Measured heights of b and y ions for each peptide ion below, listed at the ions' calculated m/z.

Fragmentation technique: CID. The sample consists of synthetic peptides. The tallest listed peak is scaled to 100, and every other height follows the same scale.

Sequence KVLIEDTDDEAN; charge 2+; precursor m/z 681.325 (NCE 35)
228.171	5	b2
341.255	25	b3
400.232	3	b7^2
454.339	87	b4
457.745	1	b8^2
515.259	4	b9^2
563.194	6	y5
579.780	5	b10^2
583.381	59	b5
615.298	5	b11^2
664.242	100	y6
698.408	23	b6
779.269	19	y7
799.456	3	b7
908.312	43	y8
914.483	2	b8
1021.396	26	y9
1029.510	2	b9
1134.480	8	y10

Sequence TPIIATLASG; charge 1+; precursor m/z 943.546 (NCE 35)
425.276	7	b4
496.313	17	b5
519.277	4	y6
597.361	17	b6
632.361	13	y7
710.445	65	b7
745.445	39	y8
781.482	100	b8
868.514	96	b9

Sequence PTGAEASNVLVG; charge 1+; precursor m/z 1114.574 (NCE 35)
456.209	6	b5
527.246	10	b6
614.278	4	b7
728.321	8	b8
827.389	48	b9
940.473	41	b10
1039.542	100	b11

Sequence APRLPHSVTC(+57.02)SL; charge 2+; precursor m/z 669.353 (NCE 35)
325.198	12	b3
336.701	5	b6^2
379.165	12	y3
380.217	7	b7^2
429.751	14	b8^2
438.282	26	b4
450.716	5	y8^2
480.212	37	y4
507.258	7	y9^2
535.335	9	b5
560.290	44	b10^2
579.281	12	y5
585.308	21	y10^2
603.806	100	b11^2
633.835	23	y11^2
759.426	16	b7
803.372	9	y7
858.494	74	b8
900.424	19	y8
959.542	14	b9
1013.508	9	y9

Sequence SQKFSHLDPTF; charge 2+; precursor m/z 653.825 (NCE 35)
216.098	3	b2
267.134	5	y2
344.193	2	b3
364.187	36	y3
365.182	5	y6^2
472.235	5	b8^2
479.214	12	y4
491.261	8	b4
520.762	5	b9^2
546.280	6	y9^2
571.285	45	b10^2
578.293	8	b5
592.298	5	y5
610.309	2	y10^2
715.352	9	b6
729.357	8	y6
816.389	9	y7
828.436	27	b7
943.463	100	b8
963.457	11	y8
1040.516	1	b9
1091.552	10	y9
1141.564	1	b10

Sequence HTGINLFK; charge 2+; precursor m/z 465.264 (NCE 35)
147.113	10	y1
239.114	44	b2
294.181	16	y2
318.677	2	b6^2
392.211	1	b7^2
396.734	2	y7^2
407.265	4	y3
409.219	3	b4
521.308	4	y4
523.262	8	b5
634.392	3	y5
636.346	26	b6
691.414	100	y6
783.415	29	b7
792.461	65	y7

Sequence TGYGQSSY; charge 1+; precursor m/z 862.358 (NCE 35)
269.113	3	y2
322.140	14	b3
356.145	14	y3
379.161	9	b4
484.204	20	y4
507.220	100	b5
541.225	64	y5
594.252	57	b6
681.284	61	b7
704.289	96	y6
761.310	13	y7

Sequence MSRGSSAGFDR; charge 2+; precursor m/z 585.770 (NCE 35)
175.119	17	y1
219.080	2	b2
290.146	2	y2
375.181	13	b3
432.202	1	b4
437.214	2	y3
476.733	7	y9^2
494.236	10	y4
498.714	2	b10^2
519.234	3	b5
520.249	4	y10^2
565.273	13	y5
606.266	3	b6
652.305	9	y6
677.304	10	b7
734.325	10	b8
739.337	8	y7
796.358	42	y8
881.393	16	b9
996.420	100	b10